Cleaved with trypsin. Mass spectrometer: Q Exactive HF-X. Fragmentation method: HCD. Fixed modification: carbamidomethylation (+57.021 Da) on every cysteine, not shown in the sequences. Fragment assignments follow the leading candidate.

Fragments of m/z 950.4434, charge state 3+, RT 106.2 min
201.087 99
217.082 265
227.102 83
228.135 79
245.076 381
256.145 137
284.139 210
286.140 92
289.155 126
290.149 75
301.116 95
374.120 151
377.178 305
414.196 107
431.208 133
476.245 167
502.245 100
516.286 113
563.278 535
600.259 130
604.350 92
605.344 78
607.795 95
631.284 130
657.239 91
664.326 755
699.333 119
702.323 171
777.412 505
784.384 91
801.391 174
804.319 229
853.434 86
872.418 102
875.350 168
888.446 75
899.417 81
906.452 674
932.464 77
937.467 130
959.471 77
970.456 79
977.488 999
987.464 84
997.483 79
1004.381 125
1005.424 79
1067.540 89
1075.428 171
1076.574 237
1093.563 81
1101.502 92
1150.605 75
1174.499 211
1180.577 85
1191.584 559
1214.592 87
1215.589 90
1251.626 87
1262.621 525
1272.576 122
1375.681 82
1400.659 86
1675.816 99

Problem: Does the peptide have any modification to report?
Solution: No, none to report.

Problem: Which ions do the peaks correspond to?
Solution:
y2: 290.15
y3: 377.18
y4: 476.25
y5: 563.28
y6: 664.33
y7: 777.41
y8: 906.45
y9: 977.49
y10: 1076.57
y11: 1191.58
y12: 1262.62
y13: 1375.68
y16: 1675.82
b2: 245.08
b3: 374.12
b5: 657.24
b6: 804.32
b7: 875.35
b8: 1004.38
b9: 1075.43
b10: 1174.50
y8-H2O: 888.45
y9-H2O: 959.47
a2: 217.08
AE internal: 201.09
EP internal: 227.10
NL internal: 228.14
PW-CO internal: 256.15
PW internal: 284.14
VAD internal: 286.14
ADN internal: 301.12
ADNL internal: 414.20
PWF internal: 431.21
PWFA internal: 502.25
PWFAE internal: 631.28
PWFAEA internal: 702.32

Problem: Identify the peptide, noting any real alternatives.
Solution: DEEPWFAEAVADNLADVAELTSVSDR
Certainty: secure, 99%

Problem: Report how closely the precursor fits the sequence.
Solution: Calculation gives m/z 950.4419, hence an error of +1.6 ppm.